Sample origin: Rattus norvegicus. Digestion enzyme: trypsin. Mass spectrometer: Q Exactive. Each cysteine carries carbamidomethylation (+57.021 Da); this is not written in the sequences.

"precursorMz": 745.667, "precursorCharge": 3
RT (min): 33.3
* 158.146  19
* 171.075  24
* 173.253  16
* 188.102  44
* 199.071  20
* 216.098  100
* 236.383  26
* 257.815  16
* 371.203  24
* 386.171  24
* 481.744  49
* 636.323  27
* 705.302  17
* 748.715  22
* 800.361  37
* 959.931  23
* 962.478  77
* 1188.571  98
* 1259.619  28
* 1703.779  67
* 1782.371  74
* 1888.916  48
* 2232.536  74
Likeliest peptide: NTTSQSQGGDAPEPTQHQHSK (confidence 0.90)
Chemical formula: C89H139N31O37 | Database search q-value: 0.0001 | Protein's organism: Rattus norvegicus | Order not shown by the fragments: N1-T2, S4-Q5, S6-D10, P12-E13, P14-Q16, H17-Q18, H19-K21
Interpreted peaks: y3 371.203, y5 636.323, y8 962.478, y8 2+ 481.744, y10 1188.571, y11 1259.619, y16 1703.779, y18 2+ 959.931, b2 216.098, y15-NH3 2+ 800.361, b2-NH3 199.071, b4-H2O 386.171, a2 188.102